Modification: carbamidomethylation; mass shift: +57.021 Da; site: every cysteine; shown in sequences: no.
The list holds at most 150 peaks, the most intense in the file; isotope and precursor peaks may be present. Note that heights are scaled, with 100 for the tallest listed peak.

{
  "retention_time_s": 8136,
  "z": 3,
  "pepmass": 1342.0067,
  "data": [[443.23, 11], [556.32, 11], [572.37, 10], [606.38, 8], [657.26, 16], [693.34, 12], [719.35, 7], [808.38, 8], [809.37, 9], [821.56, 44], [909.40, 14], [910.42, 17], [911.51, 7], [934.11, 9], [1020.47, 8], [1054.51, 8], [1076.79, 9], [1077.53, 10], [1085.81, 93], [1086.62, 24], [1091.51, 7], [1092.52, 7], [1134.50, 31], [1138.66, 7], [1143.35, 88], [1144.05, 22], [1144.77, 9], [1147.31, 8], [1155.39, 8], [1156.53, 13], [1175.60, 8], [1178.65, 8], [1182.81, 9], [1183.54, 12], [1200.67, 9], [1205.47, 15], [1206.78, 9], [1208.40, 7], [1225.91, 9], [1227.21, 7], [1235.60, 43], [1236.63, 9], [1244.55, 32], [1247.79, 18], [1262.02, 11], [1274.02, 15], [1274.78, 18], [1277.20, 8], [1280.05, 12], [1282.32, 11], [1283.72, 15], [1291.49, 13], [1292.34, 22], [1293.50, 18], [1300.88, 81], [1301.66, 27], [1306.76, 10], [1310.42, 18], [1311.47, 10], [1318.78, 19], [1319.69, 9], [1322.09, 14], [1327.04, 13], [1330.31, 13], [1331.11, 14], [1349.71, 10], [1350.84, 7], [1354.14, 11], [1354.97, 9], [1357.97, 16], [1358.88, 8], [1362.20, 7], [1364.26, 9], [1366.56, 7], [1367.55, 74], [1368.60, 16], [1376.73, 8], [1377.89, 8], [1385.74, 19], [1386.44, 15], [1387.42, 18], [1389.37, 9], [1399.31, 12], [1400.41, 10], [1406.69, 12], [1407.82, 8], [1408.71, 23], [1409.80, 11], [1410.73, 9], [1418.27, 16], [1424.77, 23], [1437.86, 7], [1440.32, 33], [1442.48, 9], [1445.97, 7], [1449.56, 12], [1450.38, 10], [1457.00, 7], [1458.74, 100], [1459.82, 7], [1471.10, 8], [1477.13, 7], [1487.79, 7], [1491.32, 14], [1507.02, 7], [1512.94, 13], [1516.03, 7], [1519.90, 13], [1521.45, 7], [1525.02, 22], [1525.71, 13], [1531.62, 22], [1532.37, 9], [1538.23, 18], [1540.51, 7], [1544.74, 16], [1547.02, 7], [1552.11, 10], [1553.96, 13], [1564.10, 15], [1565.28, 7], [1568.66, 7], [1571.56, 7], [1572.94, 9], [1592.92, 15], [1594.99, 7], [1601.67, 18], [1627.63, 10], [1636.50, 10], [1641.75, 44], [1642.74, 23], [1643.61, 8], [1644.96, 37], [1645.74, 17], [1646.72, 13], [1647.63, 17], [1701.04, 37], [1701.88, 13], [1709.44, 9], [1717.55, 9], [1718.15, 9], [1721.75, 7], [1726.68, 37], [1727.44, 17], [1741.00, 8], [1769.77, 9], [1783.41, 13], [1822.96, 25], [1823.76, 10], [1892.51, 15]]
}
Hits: {"QLFALYSGNDVTDISDDRFPKPPEIANGYVEHLFR": "99%"}
Chemical formula: C183H271N47O56
Monoisotopic mass: 4022.9803 Da
Mass error: +4.5 ppm
Cleavages seen: 18 of 34
Source protein: Haptoglobin-related protein (HPR, P00739)
Neutral mass: 4022.998 Da
Residues the ladder does not order: Q1-Y6, D10-V11, T12-D13, R18-P20, P23-E24, G28-E31, H32-R35
Peak identities:
443.23  b4-NH3
556.32  b5-NH3
572.37  y4
719.35  b6-NH3
821.56  y14(2+)
1020.47  y8
1085.81  y18(2+)
1091.51  b10-H2O
1134.50  y9
1143.35  y19(2+)
1200.67  y20(2+)
1205.47  y10
1208.40  b11
1244.55  y21(2+)
1300.88  y22(2+)
1318.78  y11
1319.69  y11 iso1
1406.69  b13-H2O
1407.82  b13-H2O iso1
1408.71  y24(2+)
1424.77  b13
1445.97  b26(2+)
1516.03  y26(2+)
1544.74  y13
1572.94  y27(2+)
1601.67  y28(2+)
1641.75  y14
1642.74  y14 iso1
1644.96  y29(2+)
1721.75  b16-H2O
1726.68  y30(2+) or b31(2+)
1769.77  y15

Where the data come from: The sample material stems from Homo sapiens. Recorded for this sample: method: Orbitrap Fusion Lumos, trypsin digest, CID. The protease here was trypsin. MS/MS fragmentation: CID. Fragment m/z values are accurate only to about 0.5.